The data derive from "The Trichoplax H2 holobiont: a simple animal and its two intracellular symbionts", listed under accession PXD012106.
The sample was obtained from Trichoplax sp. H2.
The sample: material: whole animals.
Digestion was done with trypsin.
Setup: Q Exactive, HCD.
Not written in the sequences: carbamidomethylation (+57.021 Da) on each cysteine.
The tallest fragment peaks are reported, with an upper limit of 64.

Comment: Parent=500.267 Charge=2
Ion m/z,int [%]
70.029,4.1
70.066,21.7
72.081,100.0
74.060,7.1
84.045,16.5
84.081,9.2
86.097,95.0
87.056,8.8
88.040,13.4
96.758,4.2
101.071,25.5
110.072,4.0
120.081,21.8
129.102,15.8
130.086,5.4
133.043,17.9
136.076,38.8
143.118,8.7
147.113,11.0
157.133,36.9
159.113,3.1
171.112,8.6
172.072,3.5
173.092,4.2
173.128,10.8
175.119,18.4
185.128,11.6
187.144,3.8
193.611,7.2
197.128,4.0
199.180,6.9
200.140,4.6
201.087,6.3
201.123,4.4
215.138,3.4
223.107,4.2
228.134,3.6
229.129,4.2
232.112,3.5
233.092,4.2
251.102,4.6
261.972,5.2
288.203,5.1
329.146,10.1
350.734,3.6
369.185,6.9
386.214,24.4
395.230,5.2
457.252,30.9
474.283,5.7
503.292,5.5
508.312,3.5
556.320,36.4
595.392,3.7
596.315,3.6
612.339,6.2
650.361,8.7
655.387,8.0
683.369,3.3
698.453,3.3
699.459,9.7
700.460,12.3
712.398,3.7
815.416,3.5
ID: YSVFALGSR - confident, 98%
PTMs: none
Elemental formula: C46H70N12O13
Calculated monoisotopic mass: 998.5185 Da
Matched intensity: 38%
Backbone bonds with an ion: 4 of 8
Observed mass: 998.519 Da
Order not shown by the fragments: Y1-S2, A5-S8
Identified fragments:
175.119: y1+
503.292: y5+
650.361: y6+
251.102: b2+
233.092: b2-H2O+
223.107: a2+
72.081: imm(V)
86.097: imm(L/I)
120.081: imm(F)
136.076: imm(Y)
Likely interfering peptide: AIAEQVACVVAPNR, 3+, precursor 499.93. Ions: b2+ 185.128, y3+ 386.214, y4+ 457.252, y5+ 556.320, b6+ 612.339, y6+ 655.387, b7+ 683.369, y7+ 815.416